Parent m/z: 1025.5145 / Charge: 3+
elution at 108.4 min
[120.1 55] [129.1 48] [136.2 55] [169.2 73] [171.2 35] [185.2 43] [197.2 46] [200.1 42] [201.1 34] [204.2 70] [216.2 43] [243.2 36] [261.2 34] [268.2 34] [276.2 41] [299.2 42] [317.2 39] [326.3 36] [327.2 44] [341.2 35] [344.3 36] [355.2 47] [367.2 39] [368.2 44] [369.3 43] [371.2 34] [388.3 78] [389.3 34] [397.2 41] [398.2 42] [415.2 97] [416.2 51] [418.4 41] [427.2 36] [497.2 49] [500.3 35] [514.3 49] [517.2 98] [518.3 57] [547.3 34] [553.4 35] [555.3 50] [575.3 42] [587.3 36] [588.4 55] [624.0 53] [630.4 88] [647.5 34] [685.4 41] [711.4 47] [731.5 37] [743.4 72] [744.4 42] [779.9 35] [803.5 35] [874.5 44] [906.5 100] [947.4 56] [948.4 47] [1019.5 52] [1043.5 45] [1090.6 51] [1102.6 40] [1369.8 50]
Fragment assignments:
204.2,y2
317.2,y3
388.3,y4
517.2,y5
630.4,y6
743.4,y7
906.5,y8
1019.5,y9
1090.6,y10
397.2,b4
555.3,b6
1043.5,b10
129.1,y1-H2O
120.1,imm F
136.2,imm Y
744.4,y7 isotope
Putative IDs:
1. LSPVGTFQNVDNGPNEEADALYLIEALGK (probable)
Error: -0.9 ppm | Explained intensity: 32% | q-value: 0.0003 | Residues the ladder does not order: L1-V4, G5-T6, F7-V10, D11-D19, G28-K29

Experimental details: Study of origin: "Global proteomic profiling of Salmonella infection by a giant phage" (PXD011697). The sample analysed here came from Salmonella phage SPN3US. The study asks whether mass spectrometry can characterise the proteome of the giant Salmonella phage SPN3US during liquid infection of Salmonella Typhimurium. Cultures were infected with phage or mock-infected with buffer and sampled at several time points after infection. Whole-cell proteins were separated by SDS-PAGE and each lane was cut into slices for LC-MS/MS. Proteins were subjected to digestion with trypsin. Instrument: Orbitrap Fusion Lumos. Fragment tolerance: 0.5 m/z.